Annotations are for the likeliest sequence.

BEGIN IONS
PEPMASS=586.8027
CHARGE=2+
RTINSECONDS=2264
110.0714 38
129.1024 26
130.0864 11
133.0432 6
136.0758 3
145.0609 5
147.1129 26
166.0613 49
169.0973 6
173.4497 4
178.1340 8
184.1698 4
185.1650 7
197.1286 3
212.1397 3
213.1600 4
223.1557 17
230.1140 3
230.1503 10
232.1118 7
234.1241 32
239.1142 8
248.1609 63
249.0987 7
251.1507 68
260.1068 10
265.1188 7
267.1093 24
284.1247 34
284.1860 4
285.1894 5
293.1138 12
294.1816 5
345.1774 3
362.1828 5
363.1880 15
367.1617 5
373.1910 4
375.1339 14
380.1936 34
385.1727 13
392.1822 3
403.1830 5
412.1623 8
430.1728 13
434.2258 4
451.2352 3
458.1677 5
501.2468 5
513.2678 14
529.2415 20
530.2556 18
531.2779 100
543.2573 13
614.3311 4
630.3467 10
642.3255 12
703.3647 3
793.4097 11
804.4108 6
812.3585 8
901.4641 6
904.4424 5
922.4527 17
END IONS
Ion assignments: 147.11 -> y1 +K, 248.16 -> y2 +T, 363.19 -> y3 +D, 434.23 -> y4 +A, 531.28 -> y5 +P, 630.35 -> y6 +V, 793.41 -> y7 +Y, 922.45 -> y8 +E, 530.26 -> y9^2 +H, 251.15 -> b2 +IH, 380.19 -> b3 +E, 543.26 -> b4 +Y, 642.33 -> b5 +V, 129.10 -> y1-H2O, 130.09 -> y1-NH3, 230.15 -> y2-H2O, 345.18 -> y3-H2O, 513.27 -> y5-H2O, 904.44 -> y8-H2O, 362.18 -> b3-H2O, 223.16 -> a2, 614.33 -> a5, 169.10 -> int(PA), 197.13 -> int(VP), 239.11 -> int(HE-CO), 249.10 -> int(HE-H2O), 265.12 -> int(EY-CO), 267.11 -> int(HE), 284.12 -> int(PAD), 293.11 -> int(EY), 385.17 -> int(PADT), 392.18 -> int(EYV), 412.16 -> int(HEY-H2O), 430.17 -> int(HEY), 529.24 -> int(HEYV), 110.07 -> H immonium, 136.08 -> Y immonium
Likeliest peptide: IHEYVPADTK, 99%
Modified residues: none
Calculated mass: 1171.5873 Da
Mass error: +3.0 ppm
Intensity explained: 76%
Bonds covered: 9 of 9
Protein match: Adenylosuccinate synthetase (purA, P58793)
Order not fixed by the main ion series: none

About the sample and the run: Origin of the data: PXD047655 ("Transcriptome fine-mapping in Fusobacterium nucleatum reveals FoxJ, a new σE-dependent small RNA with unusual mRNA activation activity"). The sample was sourced from Fusobacterium nucleatum subsp. nucleatum ATCC 23726. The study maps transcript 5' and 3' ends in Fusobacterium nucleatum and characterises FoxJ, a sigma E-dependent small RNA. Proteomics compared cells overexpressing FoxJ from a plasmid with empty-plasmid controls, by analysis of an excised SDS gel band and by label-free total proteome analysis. Enzyme used for proteolysis: trypsin. Setup: Orbitrap Fusion, HCD.